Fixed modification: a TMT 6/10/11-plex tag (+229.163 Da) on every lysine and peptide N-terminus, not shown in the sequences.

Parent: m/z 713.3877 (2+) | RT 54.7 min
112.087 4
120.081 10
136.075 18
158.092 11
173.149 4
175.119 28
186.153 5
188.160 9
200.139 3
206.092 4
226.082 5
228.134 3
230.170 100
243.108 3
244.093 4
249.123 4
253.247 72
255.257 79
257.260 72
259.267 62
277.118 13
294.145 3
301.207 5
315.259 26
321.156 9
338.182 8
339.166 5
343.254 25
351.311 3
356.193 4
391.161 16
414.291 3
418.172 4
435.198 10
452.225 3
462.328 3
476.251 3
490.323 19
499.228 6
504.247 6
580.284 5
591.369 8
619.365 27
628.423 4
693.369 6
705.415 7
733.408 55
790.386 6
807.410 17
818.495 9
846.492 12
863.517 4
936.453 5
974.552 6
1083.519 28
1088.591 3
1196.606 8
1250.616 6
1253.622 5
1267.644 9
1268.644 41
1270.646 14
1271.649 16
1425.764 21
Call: IFENLQNYR, probability 0.50 or LFENLQNYR, probability 0.50
Neutral mass: 1424.761 Da
Peak assignments for the leading candidate: 175.119 -> y1, 338.182 -> y2, 452.225 -> y3, 580.284 -> y4, 693.369 -> y5, 807.410 -> y6, 936.453 -> y7, 1083.519 -> y8, 343.254 -> b1, 490.323 -> b2, 619.365 -> b3, 733.408 -> b4, 846.492 -> b5, 974.552 -> b6, 1088.591 -> b7, 158.092 -> y1-NH3, 321.156 -> y2-NH3, 435.198 -> y3-NH3, 790.386 -> y6-NH3, 315.259 -> a1, 462.328 -> a2, 591.369 -> a3, 705.415 -> a4, 818.495 -> a5, 1425.764 -> p, 356.193 -> int. NLQ, 391.161 -> int. FEN, 504.247 -> int. FENL, 112.087 -> imm. R-NH3, 120.081 -> imm. F, 136.075 -> imm. Y, 230.170 -> whole tag

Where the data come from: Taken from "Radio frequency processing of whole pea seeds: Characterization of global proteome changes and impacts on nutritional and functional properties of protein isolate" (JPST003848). organism=Lathyrus oleraceus subsp. oleraceus. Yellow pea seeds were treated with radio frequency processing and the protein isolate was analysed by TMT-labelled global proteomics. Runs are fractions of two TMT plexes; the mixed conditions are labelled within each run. Experimental condition: material: seed protein isolate. The digesting enzyme was trypsin. The spectra were recorded on Q Exactive.